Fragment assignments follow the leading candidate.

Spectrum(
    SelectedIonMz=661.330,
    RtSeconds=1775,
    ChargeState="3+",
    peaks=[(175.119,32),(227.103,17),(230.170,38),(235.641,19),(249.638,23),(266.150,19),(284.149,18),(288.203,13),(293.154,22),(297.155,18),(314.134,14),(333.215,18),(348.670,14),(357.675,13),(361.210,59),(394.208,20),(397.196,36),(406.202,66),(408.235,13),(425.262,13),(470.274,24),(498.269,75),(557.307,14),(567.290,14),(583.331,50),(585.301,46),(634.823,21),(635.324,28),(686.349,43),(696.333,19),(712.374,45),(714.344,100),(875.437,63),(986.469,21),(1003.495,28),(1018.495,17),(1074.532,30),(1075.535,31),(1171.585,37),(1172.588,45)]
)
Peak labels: {"175.12": "y1", "227.10": "int EP", "230.17": "cleaved tag", "249.64": "b2^2", "266.15": "int PPA", "284.15": "b3-H2O^2", "288.20": "y2", "293.15": "b3^2", "297.16": "int PAQ", "314.13": "int SEP", "333.22": "a1", "348.67": "b4-H2O^2", "357.68": "b4^2", "361.21": "b1", "394.21": "int PPAQ", "397.20": "b5-H2O^2", "406.20": "b5^2", "408.24": "y3-NH3", "425.26": "y3", "470.27": "a2", "498.27": "b2", "557.31": "a3", "567.29": "b3-H2O", "583.33": "y5", "585.30": "b3", "634.82": "y11^2", "635.32": "y11^2 M+1", "686.35": "a4", "696.33": "b4-H2O", "712.37": "y6", "714.34": "b4", "875.44": "y7", "986.47": "y8-NH3", "1003.50": "y8", "1074.53": "y9", "1075.54": "y9 M+1", "1171.59": "y10", "1172.59": "y10 M+1"}
Rank 1: [TMT6plex]-MHSEPPAQYESAHLR (near certain)
Formula: C83[13C]4H133N24[15N]O26S
Calculated mass: 1980.9679 Da
Share of listed intensity explained: 97%
Backbone bonds with an ion: 13 of 14
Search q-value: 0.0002
Order not fixed by the main ion series: S11-A12

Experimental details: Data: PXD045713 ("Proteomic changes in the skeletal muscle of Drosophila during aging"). The sample material stems from Drosophila melanogaster. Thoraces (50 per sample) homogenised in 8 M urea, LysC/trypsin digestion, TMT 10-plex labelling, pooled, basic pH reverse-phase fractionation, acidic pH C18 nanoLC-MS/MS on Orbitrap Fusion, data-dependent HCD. Recorded for this sample: run type: fraction series; strain: w1118; material: thorax (skeletal muscle), male; mixed conditions: age 1 week and 8 weeks; fraction: 8. Enzymatic digestion was performed using trypsin. Tandem mass spectra were obtained on Orbitrap Fusion by means of HCD fragmentation.